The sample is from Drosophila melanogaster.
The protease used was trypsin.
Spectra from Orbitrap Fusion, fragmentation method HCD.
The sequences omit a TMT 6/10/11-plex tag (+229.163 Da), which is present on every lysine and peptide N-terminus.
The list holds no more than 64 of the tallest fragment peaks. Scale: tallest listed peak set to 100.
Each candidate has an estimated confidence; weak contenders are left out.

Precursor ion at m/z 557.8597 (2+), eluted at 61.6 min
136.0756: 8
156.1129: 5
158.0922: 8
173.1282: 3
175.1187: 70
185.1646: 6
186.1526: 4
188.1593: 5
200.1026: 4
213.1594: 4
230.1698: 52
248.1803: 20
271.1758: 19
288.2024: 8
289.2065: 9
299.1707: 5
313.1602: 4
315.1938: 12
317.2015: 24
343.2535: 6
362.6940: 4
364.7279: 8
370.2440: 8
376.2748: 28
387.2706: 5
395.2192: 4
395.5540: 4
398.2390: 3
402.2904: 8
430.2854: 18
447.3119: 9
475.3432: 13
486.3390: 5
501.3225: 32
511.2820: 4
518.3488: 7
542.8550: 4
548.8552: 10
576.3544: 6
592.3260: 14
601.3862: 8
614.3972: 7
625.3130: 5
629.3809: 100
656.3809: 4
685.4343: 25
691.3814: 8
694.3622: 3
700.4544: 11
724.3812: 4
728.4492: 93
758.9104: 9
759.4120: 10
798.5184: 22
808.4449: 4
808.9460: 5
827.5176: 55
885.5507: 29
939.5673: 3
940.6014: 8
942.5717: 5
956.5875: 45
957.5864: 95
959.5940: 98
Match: SIAQVVIR
Reliability: near certain, 99%
Modified residues: only the fixed ones
Calculated mass: 1113.7073 Da
Precursor mass error: -2.2 ppm
Cleavages seen: 7 of 7
Protein's organism: Drosophila melanogaster
Measured neutral mass: 1113.705 Da
Residues the ladder does not order: none
Peak labels: b4 = 629.3809; b5 = 728.4492; y1 = 175.1187; b6 = 827.5176; intact tag = 230.1698; b3 = 501.3225; y6 = 685.4343; b1 = 317.2015; y7 = 798.5184; y2-NH3 = 271.1758; b2 = 430.2854; a5 = 700.4544; p-H2O++ = 548.8552; a1 = 289.2065; y3-NH3 = 370.2440; a4 = 601.3862; a2 = 402.2904; y2 = 288.2024; y1-NH3 = 158.0922; b7 = 940.6014; y5 = 614.3972; int. VI-CO = 185.1646; y4 = 486.3390; int. AQV = 299.1707; y3 = 387.2706; int. VI = 213.1594; int. AQ = 200.1026; int. AQVV = 398.2390